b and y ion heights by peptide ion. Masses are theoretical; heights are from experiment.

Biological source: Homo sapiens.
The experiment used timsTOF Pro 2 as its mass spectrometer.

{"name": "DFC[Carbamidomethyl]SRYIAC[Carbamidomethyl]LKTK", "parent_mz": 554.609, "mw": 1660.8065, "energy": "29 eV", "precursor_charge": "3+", "data": [[471.7105, 2539, "b(7)^2"], [489.3395, 4211, "y(4)"], [620.3475, 4631, "y(10)^2"], [649.3702, 3086, "y(5)"], [666.2664, 3022, "b(5)"], [700.3629, 9999, "y(11)^2"], [720.4073, 3857, "y(6)"], [758.3578, 4470, "b(12)^2"], [773.8971, 3471, "y(12)^2"], [829.3298, 2636, "b(6)"], [942.4138, 836, "b(7)"], [1013.4509, 1479, "b(8)"]]}

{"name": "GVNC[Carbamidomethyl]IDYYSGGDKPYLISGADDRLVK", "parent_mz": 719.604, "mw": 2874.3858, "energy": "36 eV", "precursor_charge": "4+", "data": [[246.1812, 3139, "y(2)"], [271.1401, 6279, "b(3)"], [480.7591, 5873, "y(9)^2"], [593.8431, 9999, "y(11)^2"], [630.3933, 4187, "y(5)"], [675.3748, 4768, "y(12)^2"], [723.9012, 7675, "y(13)^2"], [787.9487, 2209, "y(14)^2"], [816.4574, 3371, "y(7)"], [873.4789, 8661, "y(8)"], [902.4836, 6567, "y(17)^2"], [945.9996, 9013, "y(18)^2"], [958.4484, 4533, "b(17)^2"], [960.5109, 3779, "y(9)"], [1027.5312, 3257, "y(19)^2"], [1073.5950, 4477, "y(10)"], [1166.5764, 4941, "y(21)^2"], [1186.4834, 581, "b(11)"], [1186.6790, 3257, "y(11)"]]}

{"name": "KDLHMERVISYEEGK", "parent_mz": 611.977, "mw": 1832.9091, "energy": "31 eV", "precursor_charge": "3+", "data": [[204.1343, 4619, "y(2)"], [462.2195, 2514, "y(4)"], [494.2722, 585, "b(4)"], [505.2660, 3742, "b(8)^2"], [540.7878, 5380, "y(9)^2"], [625.3126, 5380, "b(5)"], [670.8294, 4270, "y(11)^2"], [686.8557, 7074, "b(11)^2"], [712.3148, 4736, "y(6)"], [739.3588, 8188, "y(12)^2"], [751.3770, 9120, "b(12)^2"], [795.9009, 9999, "y(13)^2"], [815.8983, 5439, "b(13)^2"], [844.4091, 6313, "b(14)^2"], [853.4143, 8598, "y(14)^2"], [924.4673, 2514, "y(8)"], [1009.5248, 4094, "b(8)"], [1122.6088, 4794, "b(9)"], [1340.6515, 1111, "y(11)"]]}

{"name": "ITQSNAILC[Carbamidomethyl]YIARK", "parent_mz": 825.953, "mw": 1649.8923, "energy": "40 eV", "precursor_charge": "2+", "data": [[374.2510, 4821, "y(3)"], [487.3351, 1712, "y(4)"], [544.2725, 3069, "b(5)"], [615.3097, 9999, "b(6)"], [650.3984, 4702, "y(5)"], [728.3937, 2112, "b(7)"], [810.4291, 1793, "y(6)"], [841.4778, 3027, "b(8)"], [923.5131, 3586, "y(7)"], [1001.5084, 2710, "b(9)"], [1036.5972, 3984, "y(8)"], [1107.6343, 2907, "y(9)"], [1164.5718, 3984, "b(10)"], [1221.6772, 2549, "y(10)"], [1277.6559, 2032, "b(11)"], [1308.7092, 1712, "y(11)"], [1436.7678, 2430, "y(12)"]]}